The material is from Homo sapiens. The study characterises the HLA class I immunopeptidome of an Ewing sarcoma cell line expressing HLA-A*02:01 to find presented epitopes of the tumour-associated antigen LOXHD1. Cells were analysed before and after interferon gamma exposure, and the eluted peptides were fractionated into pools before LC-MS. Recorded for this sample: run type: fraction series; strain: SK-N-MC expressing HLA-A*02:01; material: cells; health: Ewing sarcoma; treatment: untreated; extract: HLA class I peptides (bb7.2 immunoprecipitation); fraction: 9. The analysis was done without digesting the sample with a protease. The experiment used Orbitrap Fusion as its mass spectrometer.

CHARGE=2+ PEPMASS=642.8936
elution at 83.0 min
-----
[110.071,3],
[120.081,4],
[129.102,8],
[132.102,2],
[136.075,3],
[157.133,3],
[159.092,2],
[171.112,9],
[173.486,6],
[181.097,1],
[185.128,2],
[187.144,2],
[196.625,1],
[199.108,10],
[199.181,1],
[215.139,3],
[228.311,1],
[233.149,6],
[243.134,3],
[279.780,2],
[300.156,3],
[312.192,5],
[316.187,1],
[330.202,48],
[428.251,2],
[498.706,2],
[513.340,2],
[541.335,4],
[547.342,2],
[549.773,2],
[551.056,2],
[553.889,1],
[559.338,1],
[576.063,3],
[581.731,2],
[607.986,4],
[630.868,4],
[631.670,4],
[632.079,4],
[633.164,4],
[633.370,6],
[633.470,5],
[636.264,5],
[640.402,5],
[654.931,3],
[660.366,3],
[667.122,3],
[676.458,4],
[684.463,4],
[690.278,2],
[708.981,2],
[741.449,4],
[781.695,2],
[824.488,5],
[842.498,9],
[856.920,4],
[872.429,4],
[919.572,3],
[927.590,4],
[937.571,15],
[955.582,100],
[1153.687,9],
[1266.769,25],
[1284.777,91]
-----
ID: KLGEIVTTIPTI
Certainty: 99%
Modifications: none; Theoretical neutral mass: 1283.7701 Da; Mass error: +2.0 ppm; Bond coverage: 8 of 11; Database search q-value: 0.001
Matched peaks:
-----
[110.071,3] <?>,
[120.081,4] <?>,
[129.102,8] <?>,
[132.102,2] <y1>,
[136.075,3] <?>,
[157.133,3] <?>,
[159.092,2] <?>,
[171.112,9] <internal LG>,
[173.486,6] <?>,
[181.097,1] <internal PT-18>,
[185.128,2] <?>,
[187.144,2] <?>,
[196.625,1] <?>,
[199.108,10] <internal PT>,
[199.181,1] <?>,
[215.139,3] <y2-18>,
[228.311,1] <?>,
[233.149,6] <y2>,
[243.134,3] <internal EI>,
[279.780,2] <?>,
[300.156,3] <internal LGE>,
[312.192,5] <y3-18>,
[316.187,1] <internal TTI>,
[330.202,48] <y3>,
[428.251,2] <b4>,
[498.706,2] <?>,
[513.340,2] <a5>,
[541.335,4] <b5>,
[547.342,2] <?>,
[549.773,2] <?>,
[551.056,2] <?>,
[553.889,1] <?>,
[559.338,1] <?>,
[576.063,3] <?>,
[581.731,2] <?>,
[607.986,4] <?>,
[630.868,4] <?>,
[631.670,4] <?>,
[632.079,4] <?>,
[633.164,4] <?>,
[633.370,6] <?>,
[633.470,5] <?>,
[636.264,5] <?>,
[640.402,5] <b6>,
[654.931,3] <?>,
[660.366,3] <?>,
[667.122,3] <?>,
[676.458,4] <?>,
[684.463,4] <?>,
[690.278,2] <?>,
[708.981,2] <?>,
[741.449,4] <b7>,
[781.695,2] <?>,
[824.488,5] <b8-18>,
[842.498,9] <b8>,
[856.920,4] <?>,
[872.429,4] <?>,
[919.572,3] <?>,
[927.590,4] <a9>,
[937.571,15] <b9-18>,
[955.582,100] <b9>,
[1153.687,9] <b11>,
[1266.769,25] <?>,
[1284.777,91] <p>
-----